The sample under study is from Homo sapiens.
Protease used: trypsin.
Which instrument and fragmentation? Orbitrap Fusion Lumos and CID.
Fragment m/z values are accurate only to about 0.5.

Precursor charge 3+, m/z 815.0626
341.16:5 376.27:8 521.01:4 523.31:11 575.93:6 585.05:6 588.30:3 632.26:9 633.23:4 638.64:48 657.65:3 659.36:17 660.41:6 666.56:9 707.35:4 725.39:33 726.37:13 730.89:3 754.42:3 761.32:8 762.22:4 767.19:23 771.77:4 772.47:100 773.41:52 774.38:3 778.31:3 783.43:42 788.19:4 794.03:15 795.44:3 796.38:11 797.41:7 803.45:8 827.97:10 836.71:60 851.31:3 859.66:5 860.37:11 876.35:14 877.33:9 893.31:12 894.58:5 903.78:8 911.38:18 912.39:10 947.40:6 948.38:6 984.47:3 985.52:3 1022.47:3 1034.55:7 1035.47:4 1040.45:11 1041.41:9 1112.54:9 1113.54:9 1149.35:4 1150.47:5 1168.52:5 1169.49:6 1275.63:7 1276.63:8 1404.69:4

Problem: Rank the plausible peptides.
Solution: [TMT6plex]-EAGTALPDQYQEDASDM[Oxidation]K[TMT6plex]
Confidence in the match: 99%
Close rivals: -

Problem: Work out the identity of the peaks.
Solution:
mz,ion
772.47,b6
836.71,y12^2
773.41,b6 isotope
638.64,b10^2
725.39,y4
767.19,b12^2
911.38,y6
659.36,b5
726.37,y4 isotope
893.31,y13^2 or y6-H2O
523.31,y2
860.37,b14^2
796.38,y5
1040.45,y7
912.39,y6 isotope
666.56,y9^2
1112.54,b9
1041.41,y7 isotope
376.27,y1
1275.63,b10
797.41,y5 isotope
660.41,b5 isotope
1168.52,y8
1150.47,y8-H2O
707.35,y4-H2O
588.30,b4
984.47,b8
754.42,b6-H2O
1022.47,y7-H2O

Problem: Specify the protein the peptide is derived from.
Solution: Suppressor of IKBKE 1 (SIKE1, Q9BRV8), residues 45 to 62.

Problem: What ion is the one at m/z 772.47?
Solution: m/z 772.47 = b6; the first 6 residues (EAGTAL), charge 1+.

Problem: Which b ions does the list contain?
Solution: b4, b5, b6, b8, b9, b10, b12 and b14.

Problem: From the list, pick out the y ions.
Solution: y1, y2, y4, y5, y6, y7, y8, y9 and y12.